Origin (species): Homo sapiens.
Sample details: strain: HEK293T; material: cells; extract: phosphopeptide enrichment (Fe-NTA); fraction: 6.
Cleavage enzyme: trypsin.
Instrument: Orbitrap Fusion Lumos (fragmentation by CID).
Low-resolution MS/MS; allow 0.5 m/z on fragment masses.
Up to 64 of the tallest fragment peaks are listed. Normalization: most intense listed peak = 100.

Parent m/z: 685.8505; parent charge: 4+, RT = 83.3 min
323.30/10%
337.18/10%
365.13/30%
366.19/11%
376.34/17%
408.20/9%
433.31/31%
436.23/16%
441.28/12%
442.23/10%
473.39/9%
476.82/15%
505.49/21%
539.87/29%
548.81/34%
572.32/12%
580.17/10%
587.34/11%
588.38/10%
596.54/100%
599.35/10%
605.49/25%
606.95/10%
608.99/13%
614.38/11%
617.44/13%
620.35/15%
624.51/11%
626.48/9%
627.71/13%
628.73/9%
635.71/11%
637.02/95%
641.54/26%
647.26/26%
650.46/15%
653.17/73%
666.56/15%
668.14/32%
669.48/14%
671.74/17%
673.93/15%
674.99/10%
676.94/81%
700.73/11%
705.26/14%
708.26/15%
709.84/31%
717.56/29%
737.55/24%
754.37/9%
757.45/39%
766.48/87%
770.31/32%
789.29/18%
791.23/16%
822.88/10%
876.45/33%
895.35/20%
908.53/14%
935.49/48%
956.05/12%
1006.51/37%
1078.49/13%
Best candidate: [TMT6plex]-IVPNIDAGSIISDTERS[Phospho]DDGK[TMT6plex] [80%]; [TMT6plex]-IVPNIDAGSIISDT[Phospho]ERSDDGK[TMT6plex] [10%]
Positional isomers that this scan does not fully resolve.
Protein match: Neurobeachin (NBEA, Q8NFP9)
Location: 1251-1271
Species: Homo sapiens
Labelled peaks for the first candidate:
376.34: y1+
433.31: y2+
608.99: y8++
709.84: y10++
822.88: y12++
605.49: b10++
956.05: b16++
717.56: y11-H3PO4++
596.54: b10-H2O++
766.48: b5+ or y11++